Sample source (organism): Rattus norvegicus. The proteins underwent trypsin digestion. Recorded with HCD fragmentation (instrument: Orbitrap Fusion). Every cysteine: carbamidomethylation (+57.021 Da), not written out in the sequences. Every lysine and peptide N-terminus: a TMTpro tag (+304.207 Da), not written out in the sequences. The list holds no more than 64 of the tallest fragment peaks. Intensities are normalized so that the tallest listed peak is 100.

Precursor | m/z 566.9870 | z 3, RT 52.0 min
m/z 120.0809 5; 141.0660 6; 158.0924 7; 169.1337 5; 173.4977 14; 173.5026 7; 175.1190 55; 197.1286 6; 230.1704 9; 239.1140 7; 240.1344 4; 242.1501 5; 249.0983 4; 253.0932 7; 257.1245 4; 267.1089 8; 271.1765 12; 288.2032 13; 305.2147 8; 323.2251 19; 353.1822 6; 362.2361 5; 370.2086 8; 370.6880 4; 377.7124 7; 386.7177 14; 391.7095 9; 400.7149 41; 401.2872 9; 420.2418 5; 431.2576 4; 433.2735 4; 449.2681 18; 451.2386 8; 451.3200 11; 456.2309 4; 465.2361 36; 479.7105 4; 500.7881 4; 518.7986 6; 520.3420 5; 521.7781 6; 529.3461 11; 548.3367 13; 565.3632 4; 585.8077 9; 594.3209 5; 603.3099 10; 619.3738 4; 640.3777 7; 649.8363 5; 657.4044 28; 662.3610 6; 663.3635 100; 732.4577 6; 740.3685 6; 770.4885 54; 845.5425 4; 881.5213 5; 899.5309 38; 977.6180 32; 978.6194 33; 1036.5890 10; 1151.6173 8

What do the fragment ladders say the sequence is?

Given a precursor m/z of 566.9870 and a charge of 3+, the neutral mass equals 1697.939 Da.

The y ions, taken from the C-terminus, build up from water plus a proton (19.018):
y1 175.1190: +156.1012 = R
y2 288.2032: +113.0842 = L/I
y3 401.2872: +113.0840 = L/I
y4 529.3461: +128.0589 = Q
y5 657.4044: +128.0583 = Q
y6 770.4885: +113.0841 = L/I
y7 899.5309: +129.0424 = E
y8 1036.5890: +137.0581 = H
y9 1151.6173: +115.0283 = D
Step from the last y ion to MH+: 547.33 = a gap, perhaps R + S, after taking off the terminal +304.21

The b series goes from the N-terminus, and its starting value is a proton (1.007):
b1 362.2361: +361.2288 = G with the terminal +304.21
b2 449.2681: +87.0320 = S
b3 548.3367: +99.0686 = V
b4 663.3635: +115.0268 = D

Result: GSVDHELQQIIR, 1697.939 Da (calculated). These steps cannot tell L from I.

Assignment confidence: 99%
Peak assignments: [(158.0924, "y1-17"), (175.1190, "y1"), (239.1140, "int. HE-28"), (242.1501, "int. LQ"), (249.0983, "int. HE-18"), (253.0932, "int. DH"), (257.1245, "int. QQ"), (267.1089, "int. HE"), (271.1765, "y2-17"), (288.2032, "y2"), (305.2147, "tag ion"), (362.2361, "b1"), (370.2086, "int. LQQ"), (391.7095, "b5-18^2+"), (400.7149, "b5^2+"), (401.2872, "y3"), (431.2576, "b2-18"), (449.2681, "b2"), (456.2309, "b6-18^2+"), (465.2361, "b6^2+"), (518.7986, "y8^2+"), (520.3420, "a3"), (521.7781, "b7^2+"), (529.3461, "y4"), (548.3367, "b3"), (585.8077, "b8^2+"), (640.3777, "y5-17"), (649.8363, "b9^2+"), (657.4044, "y5"), (663.3635, "b4"), (770.4885, "y6"), (881.5213, "y7-18"), (899.5309, "y7"), (1036.5890, "y8"), (1151.6173, "y9")]